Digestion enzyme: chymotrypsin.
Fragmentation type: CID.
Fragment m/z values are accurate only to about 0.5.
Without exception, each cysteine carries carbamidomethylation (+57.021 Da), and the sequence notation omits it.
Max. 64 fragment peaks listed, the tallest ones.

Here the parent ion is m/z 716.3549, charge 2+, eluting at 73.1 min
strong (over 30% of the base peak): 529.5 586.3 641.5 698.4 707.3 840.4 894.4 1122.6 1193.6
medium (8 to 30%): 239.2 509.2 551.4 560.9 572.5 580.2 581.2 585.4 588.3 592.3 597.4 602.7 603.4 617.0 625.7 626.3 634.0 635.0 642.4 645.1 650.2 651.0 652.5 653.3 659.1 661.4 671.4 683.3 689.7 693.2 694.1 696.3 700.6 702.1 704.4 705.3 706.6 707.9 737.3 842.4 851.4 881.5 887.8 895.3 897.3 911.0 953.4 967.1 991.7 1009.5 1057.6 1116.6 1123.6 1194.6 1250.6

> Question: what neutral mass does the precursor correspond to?
1430.695 Da, the result of (m/z minus 1.00728) times 2.

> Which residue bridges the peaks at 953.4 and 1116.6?
The gap is 163.2, which matches tyrosine (Y), residue mass 163.1.

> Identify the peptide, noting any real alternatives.
SVEYLDSSKLAGY (prob. 0.99)

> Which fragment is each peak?
y2 = 239.2, y5 = 551.4, b5 = 592.3, y8 = 840.4, y9 = 953.4, b9 = 1009.5, y10 = 1116.6, b10 = 1122.6, b10 iso1 = 1123.6, b11 = 1193.6, b11 iso1 = 1194.6, b12 = 1250.6